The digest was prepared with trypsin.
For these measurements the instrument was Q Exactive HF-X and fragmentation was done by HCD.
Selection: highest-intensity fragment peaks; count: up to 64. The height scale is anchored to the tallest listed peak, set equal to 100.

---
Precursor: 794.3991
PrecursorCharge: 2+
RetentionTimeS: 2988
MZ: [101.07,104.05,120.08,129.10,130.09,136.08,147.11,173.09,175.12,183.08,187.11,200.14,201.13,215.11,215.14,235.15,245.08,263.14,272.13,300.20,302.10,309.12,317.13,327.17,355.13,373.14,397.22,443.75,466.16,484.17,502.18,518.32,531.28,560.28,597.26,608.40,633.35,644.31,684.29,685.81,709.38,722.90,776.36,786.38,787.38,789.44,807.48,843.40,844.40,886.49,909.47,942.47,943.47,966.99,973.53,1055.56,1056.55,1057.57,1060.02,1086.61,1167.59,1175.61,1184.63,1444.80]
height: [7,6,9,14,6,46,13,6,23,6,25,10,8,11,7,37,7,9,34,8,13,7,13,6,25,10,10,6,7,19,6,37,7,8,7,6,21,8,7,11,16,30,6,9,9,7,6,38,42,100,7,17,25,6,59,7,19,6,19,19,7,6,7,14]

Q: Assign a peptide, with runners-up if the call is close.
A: EAGDELSPGVN(+0.98)MLVR
Probability: 99%

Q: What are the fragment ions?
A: {"Imm-M": 104.05, "a2": 173.09, "y1": 175.12, "b2-H2O": 183.08, "GVN(+0.98) internal": 272.13, "GDE internal": 302.10, "b4-H2O": 355.13, "b4": 373.14, "y8 2+": 443.75, "b5-H2O": 484.17, "b5": 502.18, "y4": 518.32, "b6-H2O": 597.26, "y5": 633.35, "b7-H2O": 684.29, "y7": 789.44, "y8": 886.49, "y9": 973.53, "y10": 1086.61}

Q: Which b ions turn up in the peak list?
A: b4 and b5.

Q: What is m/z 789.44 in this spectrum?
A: Assignment for m/z 789.44: y7, i.e. the last 7 residues (GVNMLVR), charge 1+.